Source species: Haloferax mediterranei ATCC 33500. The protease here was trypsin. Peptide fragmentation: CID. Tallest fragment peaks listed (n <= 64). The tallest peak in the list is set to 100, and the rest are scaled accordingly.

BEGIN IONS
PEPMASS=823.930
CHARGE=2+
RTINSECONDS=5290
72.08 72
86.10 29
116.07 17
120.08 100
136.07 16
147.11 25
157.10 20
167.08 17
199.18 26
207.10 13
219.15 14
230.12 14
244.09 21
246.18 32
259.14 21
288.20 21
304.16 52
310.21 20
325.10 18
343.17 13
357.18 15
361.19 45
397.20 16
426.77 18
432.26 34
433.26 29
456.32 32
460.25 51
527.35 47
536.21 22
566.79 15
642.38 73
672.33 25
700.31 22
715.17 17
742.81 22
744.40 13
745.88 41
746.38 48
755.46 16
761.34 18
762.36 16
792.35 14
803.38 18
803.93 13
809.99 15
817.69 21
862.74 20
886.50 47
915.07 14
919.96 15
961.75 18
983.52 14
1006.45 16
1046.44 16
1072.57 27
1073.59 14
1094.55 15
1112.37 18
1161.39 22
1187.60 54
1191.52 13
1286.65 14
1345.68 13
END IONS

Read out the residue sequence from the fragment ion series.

At charge 2+, a precursor m/z of 823.930 gives a neutral mass of 1645.845 Da.

Series: y; read from: C-terminus; start: water plus a proton (19.018):
y1 147.11: +128.09 = K
y2 246.18: +99.07 = V
y4 456.32: +210.14 = a gap that could be L/I + P
y5 527.35: +71.03 = A
y6 642.38: +115.03 = D
y7 755.46: +113.08 = L/I
y8 886.50: +131.04 = M
y 1072.57: +186.07 = a gap that could be W, or A + D, or E + G
y 1187.60: +115.03 = D
y 1286.65: +99.05 = V
From the last y ion to the intact peptide (MH+): 360.20 = a gap, left open

We read the b series from the N-terminus, starting from a proton (1.007):
b 157.10: +156.09 = a gap that could be R, or G + V
b 304.16: +147.06 = F
b 361.19: +57.03 = G
b 460.25: +99.06 = V
b 761.34: +301.09 = a gap that could be D + W
b 1191.52: +430.18 = a gap, left open

Result: [156.09]FGVD[186.07]MLDA[210.14]VK, incomplete where a mass is shown. Leu and Ile weigh the same, so both are written L.

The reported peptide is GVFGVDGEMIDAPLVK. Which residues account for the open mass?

The gap of 156.09 is GV, calculated 156.090.
The gap of 186.07 is GE, calculated 186.064.
The gap of 210.14 is PL, calculated 210.137.
The peptide's calculated mass is 1645.839 Da.

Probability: 0.99
Fragment assignments:
y(1) 147.11
y(2) 246.18
y(4) 456.32
y(5) 527.35
y(6) 642.38
y(7) 755.46
y(8) 886.50
y(10) 1072.57
y(11) 1187.60
y(12) 1286.65
y(14)(2+) 745.88
b(2) 157.10
b(3) 304.16
b(4) 361.19
b(5) 460.25
b(8) 761.34
b(12) 1191.52
b(4)-H2O 343.17
a(5) 432.26
int. PLV 310.21
int. IDAP 397.20
immonium V 72.08
immonium L/I 86.10
immonium F 120.08
y(14)(2+)+i 746.38